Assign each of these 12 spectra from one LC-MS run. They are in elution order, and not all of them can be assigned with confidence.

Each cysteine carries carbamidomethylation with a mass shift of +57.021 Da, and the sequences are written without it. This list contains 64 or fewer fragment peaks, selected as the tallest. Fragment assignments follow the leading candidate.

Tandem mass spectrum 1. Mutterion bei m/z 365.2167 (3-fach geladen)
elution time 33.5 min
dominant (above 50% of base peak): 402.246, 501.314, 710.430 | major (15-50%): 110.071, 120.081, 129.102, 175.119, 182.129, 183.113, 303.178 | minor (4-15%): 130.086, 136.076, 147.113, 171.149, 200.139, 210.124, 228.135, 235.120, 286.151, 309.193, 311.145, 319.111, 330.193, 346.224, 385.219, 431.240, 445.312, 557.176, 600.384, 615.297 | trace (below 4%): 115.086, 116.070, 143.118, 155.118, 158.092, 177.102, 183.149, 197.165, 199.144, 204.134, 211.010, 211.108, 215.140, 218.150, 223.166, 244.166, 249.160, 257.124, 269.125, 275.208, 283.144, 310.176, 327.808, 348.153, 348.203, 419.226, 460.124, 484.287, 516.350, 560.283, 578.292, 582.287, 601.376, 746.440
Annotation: 129.102 -> y1-H2O+ | 110.071 -> imm H | 147.113 -> y1+ | 130.086 -> y1-NH3+ | 235.120 -> b2+ | 330.193 -> b3-H2O+ | 445.312 -> y4+ | 431.240 -> b4-H2O+ | 516.350 -> y5+ | 275.208 -> y2+ | 560.283 -> b5-H2O+ | 578.292 -> b5+ | 746.440 -> y7+ | 348.203 -> b3+
Peptide call: HPLTEAGIKK
Confidence: 90%
Monoisotopic mass: 1092.6291 Da
Order taken from the database: H1-P2, T4-E5, G7-I8

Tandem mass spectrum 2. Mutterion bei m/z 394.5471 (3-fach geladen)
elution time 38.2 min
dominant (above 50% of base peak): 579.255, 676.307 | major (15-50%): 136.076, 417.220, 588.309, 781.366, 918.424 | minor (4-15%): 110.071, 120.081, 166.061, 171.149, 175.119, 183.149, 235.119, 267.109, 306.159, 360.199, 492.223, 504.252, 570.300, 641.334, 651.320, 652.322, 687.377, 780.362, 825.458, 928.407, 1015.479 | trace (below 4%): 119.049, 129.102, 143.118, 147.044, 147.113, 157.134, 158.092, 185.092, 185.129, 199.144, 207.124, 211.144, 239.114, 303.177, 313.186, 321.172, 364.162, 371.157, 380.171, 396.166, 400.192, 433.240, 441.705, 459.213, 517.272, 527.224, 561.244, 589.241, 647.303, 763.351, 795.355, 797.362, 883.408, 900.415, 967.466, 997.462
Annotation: 110.071 -> imm H | 825.458 -> y9+ | 570.300 -> y6+ | 641.334 -> y7+ | 129.102 -> y1-H2O+ | 321.172 -> y7++ | 433.240 -> y5+ | 147.113 -> y1+
Peptide call: EGAVAIAHGATGK
Confidence: 90%
Monoisotopic mass: 1180.6200 Da
Order taken from the database: E1-V4, A5-I6, G9-G12
Likely interfering peptide: YPHEFSGGQR/3 at m/z 393.18, with 175.119 -> y1+ | 303.177 -> y2+ | 360.199 -> y3+ | 417.220 -> y4+ | 504.252 -> y5+ | 527.224 -> b4+ | 651.320 -> y6+ | 780.362 -> y7+

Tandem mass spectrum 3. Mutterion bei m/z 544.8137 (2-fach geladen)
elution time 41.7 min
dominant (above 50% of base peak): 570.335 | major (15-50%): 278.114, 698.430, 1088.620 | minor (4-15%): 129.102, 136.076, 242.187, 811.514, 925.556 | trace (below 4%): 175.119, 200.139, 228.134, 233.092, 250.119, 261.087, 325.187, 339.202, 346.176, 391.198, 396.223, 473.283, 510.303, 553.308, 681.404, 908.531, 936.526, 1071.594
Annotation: 570.335 -> y6+ | 278.114 -> b2+ | 698.430 -> y7+ | 1088.620 -> prec+ | 811.514 -> y8+ | 136.076 -> imm Y | 925.556 -> y9+ | 242.187 -> int. IK | 261.087 -> b2-NH3+ | 175.119 -> y1+ | 473.283 -> y5+ | 553.308 -> y6-NH3+ | 391.198 -> b3+ | 250.119 -> a2+ | 908.531 -> y9-NH3+ | 200.139 -> int. NI-CO | 325.187 -> int. PGAV | 228.134 -> int. NI | 681.404 -> y7-NH3+ | 396.223 -> int. PGAVA
Peptide call: YNIKPGAVAR
Confidence: 99%
Monoisotopic mass: 1087.6138 Da
Order taken from the database: G6-A9

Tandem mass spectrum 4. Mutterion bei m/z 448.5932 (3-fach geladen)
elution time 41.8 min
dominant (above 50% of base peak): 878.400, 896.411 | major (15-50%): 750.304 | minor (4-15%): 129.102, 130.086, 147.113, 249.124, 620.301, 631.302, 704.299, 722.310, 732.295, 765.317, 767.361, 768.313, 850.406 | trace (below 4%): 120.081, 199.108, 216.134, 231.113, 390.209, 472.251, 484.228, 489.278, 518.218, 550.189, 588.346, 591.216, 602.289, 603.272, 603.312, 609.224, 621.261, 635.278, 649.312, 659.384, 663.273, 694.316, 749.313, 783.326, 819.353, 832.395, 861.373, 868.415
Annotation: 659.384 -> y6+ | 489.278 -> y4+ | 588.346 -> y5+ | 472.251 -> y4-NH3+ | 390.209 -> y3+
Peptide call: LKNETVAVVQSR
Confidence: 90%
Monoisotopic mass: 1342.7569 Da
Order taken from the database: L1-V6, Q10-R12

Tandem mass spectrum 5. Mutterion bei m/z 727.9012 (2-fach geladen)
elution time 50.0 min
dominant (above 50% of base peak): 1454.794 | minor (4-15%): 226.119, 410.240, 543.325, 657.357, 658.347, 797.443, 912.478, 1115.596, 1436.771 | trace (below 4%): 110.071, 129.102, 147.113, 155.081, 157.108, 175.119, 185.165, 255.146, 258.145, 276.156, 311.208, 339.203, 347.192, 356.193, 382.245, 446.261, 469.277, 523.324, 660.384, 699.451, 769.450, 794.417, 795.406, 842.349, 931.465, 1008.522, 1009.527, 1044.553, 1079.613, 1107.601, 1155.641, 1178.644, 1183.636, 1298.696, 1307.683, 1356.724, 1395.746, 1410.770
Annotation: 1454.794 -> prec+ | 658.347 -> y6+ | 912.478 -> b8+ | 543.325 -> y5+ | 1298.696 -> y12+ | 1183.636 -> b11+ | 175.119 -> y1+ | 1155.641 -> a11+ | 255.146 -> y2-NH3+ | 157.108 -> y1-H2O+
Peptide call: RPTTVLEDATVPR
Confidence: 90%
Monoisotopic mass: 1453.7889 Da
Order taken from the database: P2-E7, A9-V11

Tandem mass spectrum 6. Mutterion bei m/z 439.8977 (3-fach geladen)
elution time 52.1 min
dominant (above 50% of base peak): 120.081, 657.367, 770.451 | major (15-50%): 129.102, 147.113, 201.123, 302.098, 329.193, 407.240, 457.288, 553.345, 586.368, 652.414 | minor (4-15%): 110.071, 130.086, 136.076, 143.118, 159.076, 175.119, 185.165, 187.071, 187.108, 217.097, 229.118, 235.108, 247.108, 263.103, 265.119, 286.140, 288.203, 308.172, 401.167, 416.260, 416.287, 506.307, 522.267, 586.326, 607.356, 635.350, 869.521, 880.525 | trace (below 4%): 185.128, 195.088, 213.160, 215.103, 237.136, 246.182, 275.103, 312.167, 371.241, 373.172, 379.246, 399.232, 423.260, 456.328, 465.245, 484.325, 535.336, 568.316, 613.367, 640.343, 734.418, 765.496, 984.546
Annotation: 120.081 -> imm F | 657.367 -> y6+ | 770.451 -> y7+ | 302.098 -> int. DAD | 329.193 -> y3+ | 457.288 -> y4+ | 586.326 -> y5+ | 869.521 -> y8+ | 235.108 -> a2+ | 175.119 -> y1+ | 187.071 -> int. DA | 286.140 -> int. ADV | 401.167 -> int. DADV | 263.103 -> b2+ | 159.076 -> int. DA-CO | 187.108 -> int. DV-CO | 185.165 -> int. VL-CO | 568.316 -> y5-H2O+ | 312.167 -> y3-NH3+ | 984.546 -> y9+ | 215.103 -> int. DV | 640.343 -> y6-NH3+ | 213.160 -> int. VL | 185.128 -> int. LA
Peptide call: FDADVLAEKPGR
Confidence: 99%
Monoisotopic mass: 1316.6725 Da
Order taken from the database: F1-D2, P10-G11
Likely interfering peptide: DLVHGLVK/2 at m/z 440.77, with 147.113 -> y1+ | 229.118 -> b2+ | 246.182 -> y2+ | 416.287 -> y4+ | 465.245 -> b4+ | 522.267 -> b5+ | 553.345 -> y5+ | 635.350 -> b6+ | 652.414 -> y6+ | 734.418 -> b7+ | 765.496 -> y7+

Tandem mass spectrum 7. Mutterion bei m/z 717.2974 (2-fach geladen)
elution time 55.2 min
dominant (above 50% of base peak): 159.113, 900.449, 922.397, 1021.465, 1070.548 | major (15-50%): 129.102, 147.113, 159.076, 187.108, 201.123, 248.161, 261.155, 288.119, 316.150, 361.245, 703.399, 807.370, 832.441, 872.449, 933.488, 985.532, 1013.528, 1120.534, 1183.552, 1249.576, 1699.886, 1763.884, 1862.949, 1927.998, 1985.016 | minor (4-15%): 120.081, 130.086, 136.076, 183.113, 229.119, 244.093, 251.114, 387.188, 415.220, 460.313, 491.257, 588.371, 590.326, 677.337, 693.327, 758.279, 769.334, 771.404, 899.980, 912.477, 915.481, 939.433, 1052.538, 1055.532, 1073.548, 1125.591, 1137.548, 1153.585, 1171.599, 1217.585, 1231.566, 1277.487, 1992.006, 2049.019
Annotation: 129.102 -> a2+ | 147.113 -> y1+ | 769.334 -> y6+ | 136.076 -> imm Y | 130.086 -> y1-NH3+ | 1277.487 -> y10+ | 120.081 -> imm F
Peptide call: GVDDFMSDEQYK
Confidence: 90%
Monoisotopic mass: 1432.5817 Da
Order taken from the database: G1-V2, D3-M6, S7-Y11
Likely interfering peptide: TGEVVREELGM[Oxidation]TEDQVLTK/3 at m/z 717.36, with 159.076 -> b2+ | 248.161 -> y2+ | 288.119 -> b3+ | 361.245 -> y3+ | 387.188 -> b4+ | 460.313 -> y4+ | 588.371 -> y5+ | 703.399 -> y6+ | 771.404 -> b7+ | 832.441 -> y7+ | 933.488 -> y8+ | 1013.528 -> b9+ | 1070.548 -> b10+ | 1137.548 -> y10+ | 1217.585 -> b11+ | 1763.884 -> y15+ | 1862.949 -> y16+ | 1992.006 -> y17+ | 2049.019 -> y18+

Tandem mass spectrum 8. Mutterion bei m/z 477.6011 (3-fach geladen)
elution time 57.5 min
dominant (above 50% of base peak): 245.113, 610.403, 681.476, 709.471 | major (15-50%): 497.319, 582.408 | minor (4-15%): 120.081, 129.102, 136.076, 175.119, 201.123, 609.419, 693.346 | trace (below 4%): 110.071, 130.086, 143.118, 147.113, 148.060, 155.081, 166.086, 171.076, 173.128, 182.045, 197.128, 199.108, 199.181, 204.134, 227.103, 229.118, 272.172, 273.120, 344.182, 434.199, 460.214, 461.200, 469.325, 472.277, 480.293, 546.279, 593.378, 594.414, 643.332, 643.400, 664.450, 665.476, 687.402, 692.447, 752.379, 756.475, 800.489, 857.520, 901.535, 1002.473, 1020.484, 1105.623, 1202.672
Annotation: 120.081 -> imm F | 201.123 -> a2+ | 129.102 -> y1-H2O+ | 1202.672 -> y11+ | 472.277 -> y4+ | 147.113 -> y1+ | 687.402 -> y6+ | 901.535 -> y8+ | 1105.623 -> y10+ | 130.086 -> y1-NH3+ | 800.489 -> y7+ | 229.118 -> b2+
Peptide call: DLPGFTISKPVEK
Confidence: 90%
Monoisotopic mass: 1429.7817 Da
Order taken from the database: D1-L2, G4-F5, S8-K9, P10-E12

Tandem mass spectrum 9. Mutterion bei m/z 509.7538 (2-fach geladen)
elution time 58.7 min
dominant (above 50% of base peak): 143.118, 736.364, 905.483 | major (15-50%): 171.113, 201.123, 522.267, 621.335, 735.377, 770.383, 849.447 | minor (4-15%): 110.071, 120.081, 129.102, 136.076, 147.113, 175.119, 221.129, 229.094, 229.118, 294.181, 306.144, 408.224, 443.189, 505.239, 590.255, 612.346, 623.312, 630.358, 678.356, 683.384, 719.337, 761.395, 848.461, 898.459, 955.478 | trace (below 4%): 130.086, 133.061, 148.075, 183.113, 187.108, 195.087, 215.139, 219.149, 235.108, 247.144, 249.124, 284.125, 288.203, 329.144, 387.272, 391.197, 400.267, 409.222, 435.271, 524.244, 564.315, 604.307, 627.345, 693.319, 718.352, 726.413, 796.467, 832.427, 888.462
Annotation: 770.383 -> y6+ | 221.129 -> a2+ | 120.081 -> imm F | 175.119 -> y1+ | 136.076 -> imm Y | 623.312 -> y5+ | 249.124 -> b2+ | 524.244 -> y4+ | 409.222 -> y3+
Peptide call: TFFVDYAR
Confidence: 90%
Monoisotopic mass: 1017.4920 Da
Order taken from the database: T1-F2, Y6-A7
Likely interfering peptide: GLIDVNNFK/2 at m/z 510.28, with 147.113 -> y1+ | 171.113 -> b2+ | 294.181 -> y2+ | 408.224 -> y3+ | 522.267 -> y4+ | 621.335 -> y5+ | 736.364 -> y6+ | 849.447 -> y7+

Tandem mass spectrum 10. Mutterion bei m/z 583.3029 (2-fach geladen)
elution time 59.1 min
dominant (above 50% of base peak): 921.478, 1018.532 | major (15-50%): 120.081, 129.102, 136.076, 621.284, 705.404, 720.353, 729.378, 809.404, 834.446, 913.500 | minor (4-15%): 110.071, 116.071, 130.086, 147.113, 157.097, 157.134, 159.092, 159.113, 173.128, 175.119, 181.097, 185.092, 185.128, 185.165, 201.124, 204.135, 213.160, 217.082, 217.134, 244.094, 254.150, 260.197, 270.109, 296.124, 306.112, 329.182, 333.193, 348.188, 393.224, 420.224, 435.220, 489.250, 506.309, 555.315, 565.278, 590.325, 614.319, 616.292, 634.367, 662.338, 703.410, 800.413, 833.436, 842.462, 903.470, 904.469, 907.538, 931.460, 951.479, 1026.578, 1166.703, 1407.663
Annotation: 921.478 -> y8+ | 1018.532 -> y9+ | 120.081 -> imm F | 705.404 -> y6+ | 834.446 -> y7+ | 634.367 -> y5+ | 217.134 -> a2+ | 175.119 -> y1+ | 506.309 -> y4+ | 185.092 -> int. PS | 393.224 -> y3+ | 157.134 -> int. LA-CO | 185.128 -> int. LA | 157.097 -> int. PS-CO | 217.082 -> int. SE | 903.470 -> y8-H2O+
Peptide call: FPSEAQLAFR
Confidence: 99%
Monoisotopic mass: 1164.5928 Da
Order taken from the database: A8-F9

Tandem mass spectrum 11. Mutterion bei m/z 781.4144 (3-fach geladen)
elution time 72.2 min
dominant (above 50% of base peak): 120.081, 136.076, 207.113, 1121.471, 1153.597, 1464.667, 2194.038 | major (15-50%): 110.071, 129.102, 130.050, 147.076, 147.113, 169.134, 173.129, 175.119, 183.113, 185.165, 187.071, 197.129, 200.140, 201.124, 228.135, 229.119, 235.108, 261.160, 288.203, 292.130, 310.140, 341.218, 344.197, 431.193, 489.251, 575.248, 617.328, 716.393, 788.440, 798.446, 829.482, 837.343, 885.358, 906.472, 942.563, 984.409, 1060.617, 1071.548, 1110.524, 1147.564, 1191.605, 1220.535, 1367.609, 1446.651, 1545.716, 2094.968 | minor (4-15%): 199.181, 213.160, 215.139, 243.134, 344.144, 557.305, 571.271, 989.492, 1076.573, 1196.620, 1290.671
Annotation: 120.081 -> imm F | 1153.597 -> y12-NH3+ | 201.124 -> b2+ | 175.119 -> y1+ | 288.203 -> y2+ | 183.113 -> b2-H2O+ | 1071.548 -> y11+ | 798.446 -> y8+ | 173.129 -> a2+
Peptide call: VTDEFVAPTVIVDSAGEAVGPLR
Confidence: 60%

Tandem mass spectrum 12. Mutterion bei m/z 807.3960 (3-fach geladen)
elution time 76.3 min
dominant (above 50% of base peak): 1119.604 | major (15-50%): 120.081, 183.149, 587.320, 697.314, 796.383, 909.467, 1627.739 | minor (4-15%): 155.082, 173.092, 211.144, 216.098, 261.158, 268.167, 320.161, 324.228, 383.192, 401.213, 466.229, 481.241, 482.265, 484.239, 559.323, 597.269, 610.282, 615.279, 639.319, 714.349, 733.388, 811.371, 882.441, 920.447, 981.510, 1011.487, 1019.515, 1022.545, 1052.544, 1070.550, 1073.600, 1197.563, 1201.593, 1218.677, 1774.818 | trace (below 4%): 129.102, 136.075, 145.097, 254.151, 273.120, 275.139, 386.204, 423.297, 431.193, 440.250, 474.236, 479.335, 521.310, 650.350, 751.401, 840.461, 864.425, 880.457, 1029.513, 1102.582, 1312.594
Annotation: 120.081 -> imm F | 1627.739 -> y14+ | 320.161 -> y5++ | 1011.487 -> y9+ | 216.098 -> b2+ | 811.371 -> y7+ | 639.319 -> y5+ | 1197.563 -> y10+ | 482.265 -> b5-NH3+ | 1774.818 -> y15+ | 401.213 -> y3+ | 1312.594 -> y11+ | 273.120 -> b3+ | 386.204 -> b4+
Peptide call: NTGLLFFPAFDWSLGDTHPER
Confidence: 99%
Monoisotopic mass: 2419.1597 Da
Order taken from the database: N1-T2, L5-F6, P8-F10, S13-L14, G15-D16, T17-H18, P19-R21

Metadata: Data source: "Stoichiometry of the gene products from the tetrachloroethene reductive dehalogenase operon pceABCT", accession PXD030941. The digesting enzyme was trypsin. Spectra were acquired on Orbitrap Exploris 480.